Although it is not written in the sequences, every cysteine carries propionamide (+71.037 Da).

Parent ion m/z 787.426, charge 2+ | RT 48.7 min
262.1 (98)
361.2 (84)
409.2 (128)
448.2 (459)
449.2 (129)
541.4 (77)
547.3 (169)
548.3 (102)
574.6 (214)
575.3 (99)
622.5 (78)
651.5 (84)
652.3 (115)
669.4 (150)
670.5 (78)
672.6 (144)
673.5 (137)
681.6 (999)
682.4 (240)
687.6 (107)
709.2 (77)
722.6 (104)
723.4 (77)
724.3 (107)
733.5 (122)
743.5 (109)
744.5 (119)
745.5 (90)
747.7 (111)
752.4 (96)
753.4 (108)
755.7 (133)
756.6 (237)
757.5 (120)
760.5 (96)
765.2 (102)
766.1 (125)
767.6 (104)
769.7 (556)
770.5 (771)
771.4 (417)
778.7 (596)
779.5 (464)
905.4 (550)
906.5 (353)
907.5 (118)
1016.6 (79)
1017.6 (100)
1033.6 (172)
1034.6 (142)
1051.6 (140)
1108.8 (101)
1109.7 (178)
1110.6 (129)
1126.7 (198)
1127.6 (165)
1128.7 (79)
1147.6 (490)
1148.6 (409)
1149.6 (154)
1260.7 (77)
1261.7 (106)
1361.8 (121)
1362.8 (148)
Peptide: VITLNQN[Deamidated]GSVVSVDK - 95%
Chemical formula: C67H116N18O25
Share of listed intensity explained: 49%
Cleavages seen: 10 of 14
Species: Clostridioides difficile
Residues whose order the peaks leave open: V1-I2, N7-G8, S9-V10, D14-K15
Fragment ions: y2 (262.1) | y3 (361.2) | b4-H2O (409.2) | y4 (448.2) | y4 isotope (449.2) | b5 (541.4) | y5 (547.3) | y11^2 (574.6) | b6-NH3 (652.3) | b6 (669.4) | b6 isotope (670.5) | y13^2 (681.6) | y7 (733.5) | precursor-H2O^2 (778.7) | y9 (905.4) | y9 isotope (906.5) | y10-NH3 (1016.6) | y10 (1033.6) | y10 isotope (1034.6) | b11 (1126.7) | b11 isotope (1127.6) | y11 (1147.6) | y11 isotope (1148.6) | y12 (1260.7) | y13 (1361.8)

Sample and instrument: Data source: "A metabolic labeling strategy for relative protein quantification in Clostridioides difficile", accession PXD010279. The biological source of the sample is Clostridioides difficile 630. Sample conditions: strain: 630Δerm; material: cells; extract: cytosolic protein fraction; medium: brain heart infusion (BHI) complex medium; time: late exponential phase; internal standard: 15N-labelled cells grown on 15N-CDCM. Protease: trypsin. These are CID spectra acquired on LTQ Orbitrap Velos. Fragment masses are of low resolution, good to about 0.5 m/z.